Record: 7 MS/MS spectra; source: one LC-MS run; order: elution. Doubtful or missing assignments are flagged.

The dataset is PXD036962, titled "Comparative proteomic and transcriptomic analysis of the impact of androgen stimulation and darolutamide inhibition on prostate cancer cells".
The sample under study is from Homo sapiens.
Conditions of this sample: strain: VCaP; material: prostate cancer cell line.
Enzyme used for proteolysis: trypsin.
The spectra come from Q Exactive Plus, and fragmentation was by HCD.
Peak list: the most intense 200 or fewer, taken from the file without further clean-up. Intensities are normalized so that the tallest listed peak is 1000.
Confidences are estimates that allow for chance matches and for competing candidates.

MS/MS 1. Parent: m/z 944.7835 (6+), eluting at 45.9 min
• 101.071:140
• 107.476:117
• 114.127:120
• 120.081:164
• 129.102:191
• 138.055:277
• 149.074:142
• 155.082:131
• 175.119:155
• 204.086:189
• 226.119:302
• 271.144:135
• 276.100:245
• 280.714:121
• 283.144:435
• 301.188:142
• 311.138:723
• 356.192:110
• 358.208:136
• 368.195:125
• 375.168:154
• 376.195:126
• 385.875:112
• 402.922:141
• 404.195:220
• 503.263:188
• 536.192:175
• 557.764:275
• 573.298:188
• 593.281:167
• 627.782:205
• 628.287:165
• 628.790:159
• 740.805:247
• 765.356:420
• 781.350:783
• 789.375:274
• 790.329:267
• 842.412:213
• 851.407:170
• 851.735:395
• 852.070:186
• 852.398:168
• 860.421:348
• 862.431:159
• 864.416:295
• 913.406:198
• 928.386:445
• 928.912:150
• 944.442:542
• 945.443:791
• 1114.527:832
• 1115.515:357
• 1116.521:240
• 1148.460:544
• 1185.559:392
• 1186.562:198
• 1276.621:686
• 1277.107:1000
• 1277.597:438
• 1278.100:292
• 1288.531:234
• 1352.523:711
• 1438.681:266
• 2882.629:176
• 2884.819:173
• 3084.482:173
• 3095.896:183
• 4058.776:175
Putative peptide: none found

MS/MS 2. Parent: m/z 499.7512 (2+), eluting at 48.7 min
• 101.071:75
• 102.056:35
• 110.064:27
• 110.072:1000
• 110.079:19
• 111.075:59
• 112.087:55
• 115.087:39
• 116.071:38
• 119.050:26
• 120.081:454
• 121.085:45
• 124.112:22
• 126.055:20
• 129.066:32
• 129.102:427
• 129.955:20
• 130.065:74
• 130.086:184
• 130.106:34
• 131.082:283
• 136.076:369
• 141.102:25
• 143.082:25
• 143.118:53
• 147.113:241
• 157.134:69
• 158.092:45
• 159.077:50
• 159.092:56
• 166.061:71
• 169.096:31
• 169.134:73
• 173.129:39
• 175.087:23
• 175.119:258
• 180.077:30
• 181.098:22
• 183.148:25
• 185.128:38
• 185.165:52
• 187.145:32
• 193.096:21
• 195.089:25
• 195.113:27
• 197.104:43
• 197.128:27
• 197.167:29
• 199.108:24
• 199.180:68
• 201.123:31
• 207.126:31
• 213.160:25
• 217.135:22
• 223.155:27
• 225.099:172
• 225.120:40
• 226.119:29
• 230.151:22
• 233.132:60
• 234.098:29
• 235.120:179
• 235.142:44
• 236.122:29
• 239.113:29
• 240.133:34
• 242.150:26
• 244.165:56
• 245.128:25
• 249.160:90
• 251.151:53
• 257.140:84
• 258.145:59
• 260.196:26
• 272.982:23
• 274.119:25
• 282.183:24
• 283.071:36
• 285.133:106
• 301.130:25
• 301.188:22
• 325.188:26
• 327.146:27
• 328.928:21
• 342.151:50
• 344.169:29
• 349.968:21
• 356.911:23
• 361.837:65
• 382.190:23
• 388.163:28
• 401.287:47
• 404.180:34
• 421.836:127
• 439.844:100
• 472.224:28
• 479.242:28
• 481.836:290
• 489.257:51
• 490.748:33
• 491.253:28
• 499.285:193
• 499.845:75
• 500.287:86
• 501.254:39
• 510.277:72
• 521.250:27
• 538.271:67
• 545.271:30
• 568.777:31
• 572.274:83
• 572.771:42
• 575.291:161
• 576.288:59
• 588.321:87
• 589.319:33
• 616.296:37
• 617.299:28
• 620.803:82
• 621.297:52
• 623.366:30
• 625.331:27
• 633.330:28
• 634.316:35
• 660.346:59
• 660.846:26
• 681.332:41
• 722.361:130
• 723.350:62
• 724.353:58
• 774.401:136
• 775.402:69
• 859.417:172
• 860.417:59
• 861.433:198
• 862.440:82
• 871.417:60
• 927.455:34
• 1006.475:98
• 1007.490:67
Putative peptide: HSWVGAWR
Probability: 0.75
Next best: none found
Marked peaks: 175.119 = y1 | 489.257 = y4 | 245.128 = y4^2 | 588.321 = y5 | 774.401 = y6 | 861.433 = y7 | 225.099 = b2 | 158.092 = y1-NH3 | 344.169 = y2-NH3 | 472.224 = y4-NH3 | 197.104 = a2 | 490.748 = precursor-H2O^2 | 110.072 = imm H | 112.087 = imm R-NH3 | 159.092 = imm W | 111.075 = imm H iso1 | 491.253 = precursor-H2O^2 iso1 | 775.402 = y6 iso1 | 862.440 = y7 iso1

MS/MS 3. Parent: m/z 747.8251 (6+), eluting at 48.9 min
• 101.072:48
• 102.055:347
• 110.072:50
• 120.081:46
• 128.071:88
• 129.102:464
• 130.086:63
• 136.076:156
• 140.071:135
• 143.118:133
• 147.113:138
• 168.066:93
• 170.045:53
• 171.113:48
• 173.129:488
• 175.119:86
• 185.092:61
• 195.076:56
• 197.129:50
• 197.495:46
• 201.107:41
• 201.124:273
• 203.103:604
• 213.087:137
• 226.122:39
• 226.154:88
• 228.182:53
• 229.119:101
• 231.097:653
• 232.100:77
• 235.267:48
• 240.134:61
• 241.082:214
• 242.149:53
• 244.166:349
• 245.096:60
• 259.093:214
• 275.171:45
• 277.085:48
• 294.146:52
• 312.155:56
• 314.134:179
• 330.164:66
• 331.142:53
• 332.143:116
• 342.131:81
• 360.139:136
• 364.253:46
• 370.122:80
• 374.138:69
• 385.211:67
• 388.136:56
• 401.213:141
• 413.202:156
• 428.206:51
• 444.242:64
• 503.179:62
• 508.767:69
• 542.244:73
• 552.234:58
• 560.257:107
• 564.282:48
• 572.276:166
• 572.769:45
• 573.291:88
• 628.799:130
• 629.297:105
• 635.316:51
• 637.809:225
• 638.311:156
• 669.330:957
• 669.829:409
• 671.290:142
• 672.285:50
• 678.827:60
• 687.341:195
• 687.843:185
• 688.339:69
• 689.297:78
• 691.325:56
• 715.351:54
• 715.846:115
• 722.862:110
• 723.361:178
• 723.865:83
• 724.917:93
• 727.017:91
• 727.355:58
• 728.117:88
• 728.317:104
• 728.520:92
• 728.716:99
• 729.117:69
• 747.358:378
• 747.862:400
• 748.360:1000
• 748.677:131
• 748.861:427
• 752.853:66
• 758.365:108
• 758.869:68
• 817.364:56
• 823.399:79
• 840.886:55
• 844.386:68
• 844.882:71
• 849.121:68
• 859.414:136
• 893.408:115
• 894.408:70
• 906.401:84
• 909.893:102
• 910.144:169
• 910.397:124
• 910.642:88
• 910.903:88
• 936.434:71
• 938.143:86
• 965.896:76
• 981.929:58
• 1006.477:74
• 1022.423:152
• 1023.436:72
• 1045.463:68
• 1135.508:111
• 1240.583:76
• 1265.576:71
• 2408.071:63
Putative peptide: no confident match

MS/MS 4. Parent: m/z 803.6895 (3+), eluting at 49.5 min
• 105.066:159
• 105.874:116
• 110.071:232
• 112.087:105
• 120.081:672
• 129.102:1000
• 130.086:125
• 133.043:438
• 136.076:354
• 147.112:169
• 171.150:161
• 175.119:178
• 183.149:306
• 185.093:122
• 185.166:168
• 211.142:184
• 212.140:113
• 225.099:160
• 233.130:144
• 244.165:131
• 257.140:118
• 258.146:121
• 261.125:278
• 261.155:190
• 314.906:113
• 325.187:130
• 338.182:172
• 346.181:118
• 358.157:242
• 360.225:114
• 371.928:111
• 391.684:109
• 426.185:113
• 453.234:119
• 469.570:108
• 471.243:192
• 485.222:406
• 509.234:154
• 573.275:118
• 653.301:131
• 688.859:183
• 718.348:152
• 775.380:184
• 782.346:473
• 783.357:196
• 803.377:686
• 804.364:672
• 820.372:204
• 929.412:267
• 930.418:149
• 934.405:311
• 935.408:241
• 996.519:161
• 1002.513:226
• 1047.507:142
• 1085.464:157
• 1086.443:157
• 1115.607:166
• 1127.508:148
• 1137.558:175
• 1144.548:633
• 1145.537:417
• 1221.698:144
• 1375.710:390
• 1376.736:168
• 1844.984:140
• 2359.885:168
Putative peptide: unknown

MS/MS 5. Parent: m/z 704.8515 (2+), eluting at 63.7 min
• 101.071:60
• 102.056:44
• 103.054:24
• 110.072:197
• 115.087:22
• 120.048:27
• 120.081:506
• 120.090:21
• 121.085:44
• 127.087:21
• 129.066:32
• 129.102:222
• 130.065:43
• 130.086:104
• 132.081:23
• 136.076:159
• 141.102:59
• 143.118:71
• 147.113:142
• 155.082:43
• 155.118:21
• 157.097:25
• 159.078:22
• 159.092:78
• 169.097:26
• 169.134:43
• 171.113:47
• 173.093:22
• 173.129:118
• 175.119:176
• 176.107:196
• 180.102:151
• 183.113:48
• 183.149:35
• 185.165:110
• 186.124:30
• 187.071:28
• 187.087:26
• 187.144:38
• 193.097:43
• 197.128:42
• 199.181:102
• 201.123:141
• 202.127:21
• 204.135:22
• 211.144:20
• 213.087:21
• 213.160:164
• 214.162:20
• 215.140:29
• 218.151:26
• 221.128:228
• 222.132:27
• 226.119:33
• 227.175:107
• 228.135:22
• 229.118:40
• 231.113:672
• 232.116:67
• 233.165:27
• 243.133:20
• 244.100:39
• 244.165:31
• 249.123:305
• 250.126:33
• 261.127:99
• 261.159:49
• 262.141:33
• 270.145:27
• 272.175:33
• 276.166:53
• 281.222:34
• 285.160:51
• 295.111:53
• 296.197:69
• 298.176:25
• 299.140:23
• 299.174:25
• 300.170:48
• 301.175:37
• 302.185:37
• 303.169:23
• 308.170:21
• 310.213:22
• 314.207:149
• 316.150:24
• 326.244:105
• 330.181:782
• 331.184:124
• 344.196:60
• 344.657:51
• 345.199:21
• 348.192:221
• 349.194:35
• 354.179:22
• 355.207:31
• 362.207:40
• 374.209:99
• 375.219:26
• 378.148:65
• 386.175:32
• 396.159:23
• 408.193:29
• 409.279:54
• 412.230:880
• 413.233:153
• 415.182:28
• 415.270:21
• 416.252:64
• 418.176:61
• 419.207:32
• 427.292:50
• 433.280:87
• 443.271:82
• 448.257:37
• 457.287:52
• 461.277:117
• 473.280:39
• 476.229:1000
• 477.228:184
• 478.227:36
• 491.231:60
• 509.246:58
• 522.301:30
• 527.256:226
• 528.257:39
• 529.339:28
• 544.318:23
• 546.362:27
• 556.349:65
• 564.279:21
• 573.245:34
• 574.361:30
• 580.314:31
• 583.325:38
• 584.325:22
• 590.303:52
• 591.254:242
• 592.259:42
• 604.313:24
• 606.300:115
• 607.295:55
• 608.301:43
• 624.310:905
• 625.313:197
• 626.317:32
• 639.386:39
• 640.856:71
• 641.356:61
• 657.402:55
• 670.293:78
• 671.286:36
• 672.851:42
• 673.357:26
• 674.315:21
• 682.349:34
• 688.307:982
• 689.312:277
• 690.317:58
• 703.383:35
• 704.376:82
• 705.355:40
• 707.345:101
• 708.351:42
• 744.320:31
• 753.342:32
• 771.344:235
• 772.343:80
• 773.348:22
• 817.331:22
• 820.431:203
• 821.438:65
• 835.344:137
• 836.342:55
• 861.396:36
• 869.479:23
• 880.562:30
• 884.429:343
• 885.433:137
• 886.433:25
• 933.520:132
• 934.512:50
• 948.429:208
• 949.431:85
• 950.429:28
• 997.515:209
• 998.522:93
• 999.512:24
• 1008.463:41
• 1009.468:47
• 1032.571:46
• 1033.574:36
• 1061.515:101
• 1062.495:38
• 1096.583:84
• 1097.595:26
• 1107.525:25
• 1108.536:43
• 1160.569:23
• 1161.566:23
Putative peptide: none found

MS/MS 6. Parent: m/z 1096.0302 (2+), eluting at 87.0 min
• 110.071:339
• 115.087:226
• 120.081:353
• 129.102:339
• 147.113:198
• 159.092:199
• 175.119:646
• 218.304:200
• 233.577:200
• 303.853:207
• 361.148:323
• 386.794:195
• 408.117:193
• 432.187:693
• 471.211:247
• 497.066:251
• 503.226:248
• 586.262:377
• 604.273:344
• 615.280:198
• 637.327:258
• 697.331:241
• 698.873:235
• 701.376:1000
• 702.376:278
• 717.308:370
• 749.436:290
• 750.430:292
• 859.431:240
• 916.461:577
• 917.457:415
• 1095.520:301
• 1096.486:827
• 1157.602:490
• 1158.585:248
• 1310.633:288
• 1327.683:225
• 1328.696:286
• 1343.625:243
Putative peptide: not identified

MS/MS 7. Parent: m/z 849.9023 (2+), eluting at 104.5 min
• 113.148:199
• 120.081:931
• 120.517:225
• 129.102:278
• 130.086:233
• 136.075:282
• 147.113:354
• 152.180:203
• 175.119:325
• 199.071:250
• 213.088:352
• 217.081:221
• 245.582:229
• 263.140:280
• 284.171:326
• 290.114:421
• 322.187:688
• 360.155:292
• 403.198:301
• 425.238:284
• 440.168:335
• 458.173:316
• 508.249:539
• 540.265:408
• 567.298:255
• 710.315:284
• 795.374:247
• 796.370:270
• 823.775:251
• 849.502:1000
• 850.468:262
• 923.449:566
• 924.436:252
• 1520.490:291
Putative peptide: not identified